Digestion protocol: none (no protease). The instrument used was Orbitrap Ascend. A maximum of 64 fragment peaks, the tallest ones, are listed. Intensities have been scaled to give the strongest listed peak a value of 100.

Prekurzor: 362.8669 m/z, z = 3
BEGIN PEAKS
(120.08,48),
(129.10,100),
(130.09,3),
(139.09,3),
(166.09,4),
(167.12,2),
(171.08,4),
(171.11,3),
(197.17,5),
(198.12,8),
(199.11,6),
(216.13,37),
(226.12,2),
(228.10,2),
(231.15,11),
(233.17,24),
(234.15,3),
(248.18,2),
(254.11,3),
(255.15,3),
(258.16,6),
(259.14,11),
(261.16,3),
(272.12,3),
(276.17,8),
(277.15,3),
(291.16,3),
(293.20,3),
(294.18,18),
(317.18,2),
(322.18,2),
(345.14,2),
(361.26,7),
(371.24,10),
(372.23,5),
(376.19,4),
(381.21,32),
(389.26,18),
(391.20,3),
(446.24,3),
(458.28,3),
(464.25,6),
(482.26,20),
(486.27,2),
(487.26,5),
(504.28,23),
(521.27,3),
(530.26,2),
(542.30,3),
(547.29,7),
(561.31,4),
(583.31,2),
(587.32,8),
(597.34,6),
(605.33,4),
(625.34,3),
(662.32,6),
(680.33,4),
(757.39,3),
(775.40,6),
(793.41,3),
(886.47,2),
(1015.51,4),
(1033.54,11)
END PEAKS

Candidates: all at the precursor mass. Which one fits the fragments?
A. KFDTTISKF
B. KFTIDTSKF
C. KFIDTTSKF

C, namely KFIDTTSKF. The counts of b and y ions that match are 6 for A, 7 for B and 10 for C.

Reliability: high
Peak labels: {"120.08": "immonium F", "166.09": "y(1)+", "198.12": "internal SK-H2O", "216.13": "internal SK", "233.17": "internal FI-CO", "248.18": "a(2)+", "258.16": "b(2)-H2O+", "259.14": "b(2)-NH3+", "261.16": "internal FI", "276.17": "b(2)+", "277.15": "y(2)-NH3+", "294.18": "y(2)+", "317.18": "internal TSK", "361.26": "a(3)+", "371.24": "b(3)-H2O+", "372.23": "b(3)-NH3+", "376.19": "internal FID", "381.21": "y(3)+", "389.26": "b(3)+", "464.25": "y(4)-H2O+", "482.26": "y(4)+", "486.27": "b(4)-H2O+", "487.26": "b(4)-NH3+", "504.28": "b(4)+", "583.31": "y(5)+", "587.32": "b(5)-H2O+", "605.33": "b(5)+", "680.33": "y(6)-H2O+", "775.40": "b(7)-H2O+", "793.41": "b(7)+"}